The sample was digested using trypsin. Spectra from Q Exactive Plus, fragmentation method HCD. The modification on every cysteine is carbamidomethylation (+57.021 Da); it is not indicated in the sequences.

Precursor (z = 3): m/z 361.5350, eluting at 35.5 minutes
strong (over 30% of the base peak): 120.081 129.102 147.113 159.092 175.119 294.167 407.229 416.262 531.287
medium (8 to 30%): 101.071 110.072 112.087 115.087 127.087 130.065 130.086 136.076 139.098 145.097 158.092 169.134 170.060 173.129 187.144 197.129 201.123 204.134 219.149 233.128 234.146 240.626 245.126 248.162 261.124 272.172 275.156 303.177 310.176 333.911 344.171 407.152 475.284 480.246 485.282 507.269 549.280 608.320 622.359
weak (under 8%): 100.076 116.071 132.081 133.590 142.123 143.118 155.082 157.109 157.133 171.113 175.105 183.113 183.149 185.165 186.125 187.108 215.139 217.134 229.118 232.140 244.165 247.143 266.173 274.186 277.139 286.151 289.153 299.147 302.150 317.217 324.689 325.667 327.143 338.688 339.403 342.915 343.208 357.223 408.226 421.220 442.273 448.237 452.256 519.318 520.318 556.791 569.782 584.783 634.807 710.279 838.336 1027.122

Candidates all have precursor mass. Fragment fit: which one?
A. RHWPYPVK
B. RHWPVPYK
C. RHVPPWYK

RHWPVPYK, candidate B.

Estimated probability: 99%
Fragment matches: Imm-W (159.092), y1-H2O (129.102), y1 (147.113), y3 (407.229), b2 (294.167), Imm-H (110.072), y1-NH3 (130.086), Imm-Y (136.076), b3 (480.246), b3 2+ (240.626), y2 (310.176), Imm-R-NH3 (112.087), a3 (452.256), b2-NH3 (277.139), b4 2+ (289.153), a2 (266.173), b5 2+ (338.688)